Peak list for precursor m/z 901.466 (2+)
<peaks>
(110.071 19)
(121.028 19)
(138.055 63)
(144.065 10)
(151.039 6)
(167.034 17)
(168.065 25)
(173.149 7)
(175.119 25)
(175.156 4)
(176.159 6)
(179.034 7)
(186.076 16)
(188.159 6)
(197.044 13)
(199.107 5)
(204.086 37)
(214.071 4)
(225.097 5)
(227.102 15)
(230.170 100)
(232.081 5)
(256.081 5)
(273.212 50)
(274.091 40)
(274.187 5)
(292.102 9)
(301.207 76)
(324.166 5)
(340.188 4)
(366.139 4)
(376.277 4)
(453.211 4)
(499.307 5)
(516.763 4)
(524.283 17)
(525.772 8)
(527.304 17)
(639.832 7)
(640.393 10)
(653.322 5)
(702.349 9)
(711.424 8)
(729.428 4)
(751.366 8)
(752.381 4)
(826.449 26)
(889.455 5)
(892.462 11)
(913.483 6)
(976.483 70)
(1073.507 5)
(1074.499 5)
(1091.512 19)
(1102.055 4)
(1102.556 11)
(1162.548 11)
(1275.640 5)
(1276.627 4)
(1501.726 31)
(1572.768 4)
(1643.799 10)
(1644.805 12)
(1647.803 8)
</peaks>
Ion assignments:
cleaved tag	230.170
b1	301.207
y8	976.483
a1	273.212
y13	1501.726
b6	826.449
y1	175.119
Imm-H	110.071
y9	1091.512
b3	527.304
y4	524.283
internal PE	227.102
y10	1162.548
p-H2O²⁺	892.462
b4	640.393
b8²⁺	525.772
b5	711.424
y13²⁺	751.366
b10²⁺	639.832
b7	913.483
y11	1275.640
internal SH	225.097
y2	274.187
internal PE-CO	199.107
internal SHV	324.166
y9-H2O	1073.507
a3	499.307
y7	889.455
y5	653.322
b8-H2O²⁺	516.763
internal PEI	340.188
internal SHVE	453.211
Proposed peptide: [+229.1629]-APEIAN[+0.9840]SHVEYSVR - near certain
Modified residues: a TMT 6/10/11-plex tag on the N-terminus and deamidation on N6
Monoisotopic mass: 1800.9209 Da
Protein match: Haptoglobin (HP, Q2TBU0)

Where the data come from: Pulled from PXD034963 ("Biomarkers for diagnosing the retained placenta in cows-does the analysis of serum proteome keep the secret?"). Organism(s): Bos taurus. The study asked whether the serum proteome of dairy cows reveals biomarkers of retained placenta. Serum collected 12-24 h after calving from 9 cows with retained placenta and 6 with physiologic puerperium was compared by TMT-labelled LC-MS/MS, with each run holding five samples plus a pooled internal standard. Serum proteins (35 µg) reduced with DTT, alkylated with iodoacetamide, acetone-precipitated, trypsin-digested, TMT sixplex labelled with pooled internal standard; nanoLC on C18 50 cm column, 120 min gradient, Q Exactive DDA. Experimental condition: material: serum; time: 12-24 h after calving; mixed groups: retained placenta and physiologic puerperium samples plus pooled internal standard. The digestion used trypsin. Spectra from Q Exactive.